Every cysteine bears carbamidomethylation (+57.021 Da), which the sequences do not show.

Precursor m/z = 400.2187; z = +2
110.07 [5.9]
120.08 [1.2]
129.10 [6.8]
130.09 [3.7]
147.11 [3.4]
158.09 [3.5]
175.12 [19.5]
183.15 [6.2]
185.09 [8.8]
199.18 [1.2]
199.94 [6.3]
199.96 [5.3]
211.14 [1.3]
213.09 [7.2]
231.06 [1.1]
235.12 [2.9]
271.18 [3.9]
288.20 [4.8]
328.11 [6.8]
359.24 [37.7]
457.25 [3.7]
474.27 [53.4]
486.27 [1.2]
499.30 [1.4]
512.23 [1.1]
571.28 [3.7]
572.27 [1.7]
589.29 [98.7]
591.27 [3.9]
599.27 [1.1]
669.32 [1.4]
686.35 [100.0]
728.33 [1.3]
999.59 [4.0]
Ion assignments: 158.09 -> y1-NH3, 175.12 -> y1, 183.15 -> a2, 185.09 -> internal PD-CO, 211.14 -> b2, 213.09 -> internal PD, 231.06 -> internal DD, 271.18 -> y2-NH3, 288.20 -> y2, 328.11 -> internal PDD, 359.24 -> y3, 474.27 -> y4, 512.23 -> b5, 571.28 -> y5-H2O, 572.27 -> y5-NH3, 589.29 -> y5, 669.32 -> y6-NH3, 686.35 -> y6
Leading candidate: LPDDAIR [firm]
Chemical formula: C34H58N10O12
Calculated monoisotopic mass: 798.4236 Da
Precursor mass error: -0.9 ppm
Backbone bonds with an ion: 6 of 6
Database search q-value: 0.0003
Protein's organism: Apis mellifera

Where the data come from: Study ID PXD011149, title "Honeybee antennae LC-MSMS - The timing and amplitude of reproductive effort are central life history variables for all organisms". The sample material stems from Apis mellifera. The proteins were cleaved with trypsin. Acquired on Q Exactive.